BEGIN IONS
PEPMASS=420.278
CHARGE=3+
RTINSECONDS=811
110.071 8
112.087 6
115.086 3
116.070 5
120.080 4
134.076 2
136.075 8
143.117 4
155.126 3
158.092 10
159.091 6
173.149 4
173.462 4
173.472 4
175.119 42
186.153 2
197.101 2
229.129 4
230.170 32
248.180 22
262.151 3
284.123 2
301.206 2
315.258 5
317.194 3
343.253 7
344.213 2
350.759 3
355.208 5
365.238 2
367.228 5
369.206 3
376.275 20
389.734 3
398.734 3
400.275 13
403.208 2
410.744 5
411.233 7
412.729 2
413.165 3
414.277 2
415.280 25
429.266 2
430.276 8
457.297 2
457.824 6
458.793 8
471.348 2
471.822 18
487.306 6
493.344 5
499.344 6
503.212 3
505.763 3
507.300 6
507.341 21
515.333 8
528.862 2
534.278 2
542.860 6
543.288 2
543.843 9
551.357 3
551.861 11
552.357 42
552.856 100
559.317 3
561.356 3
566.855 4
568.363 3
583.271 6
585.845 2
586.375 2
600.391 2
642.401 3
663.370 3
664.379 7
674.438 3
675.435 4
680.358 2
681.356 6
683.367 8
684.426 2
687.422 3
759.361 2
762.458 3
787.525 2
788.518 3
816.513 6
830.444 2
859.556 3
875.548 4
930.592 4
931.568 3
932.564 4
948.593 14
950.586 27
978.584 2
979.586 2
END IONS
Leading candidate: [+229.1629]-IK[+229.1629]EIAAR (confidence 99%)
Modified residues: a TMT 6/10/11-plex tag on the N-terminus and a TMT 6/10/11-plex tag on K2 | Chemical formula: C51[13C]8H105N13[15N]2O14 | Monoisotopic mass: 1257.8175 Da | Organism: Chaetomium thermophilum
Fragment annotation: y1 (175.119), whole tag (230.170), b3 2+ (415.280), b5 2+ (507.341), b4 2+ (471.822), y1-NH3 (158.092), y4 (430.276), y6 2+ (458.793), b1 (343.253), b6 2+ (542.860), immonium R-NH3 (112.087), a1 (315.258), y2-NH3 (229.129), y5 (559.317), y3 (317.194), b2 2+ (350.759), int K[+229.1629]EI (600.391), parent-H2O 3+ (414.277)

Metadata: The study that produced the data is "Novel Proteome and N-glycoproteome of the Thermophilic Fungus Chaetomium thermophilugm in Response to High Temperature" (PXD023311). The analysed material came from Thermochaetoides thermophila. The sample: strain: CGMCC 3.17990; material: mycelium; medium: CCM medium; time: 3 days growth; temperature: 30, 50 and 55 °C mixed in one TMT set; fraction: 3. Digestion was done with trypsin. Fragmentation: HCD; instrument: Q Exactive Plus.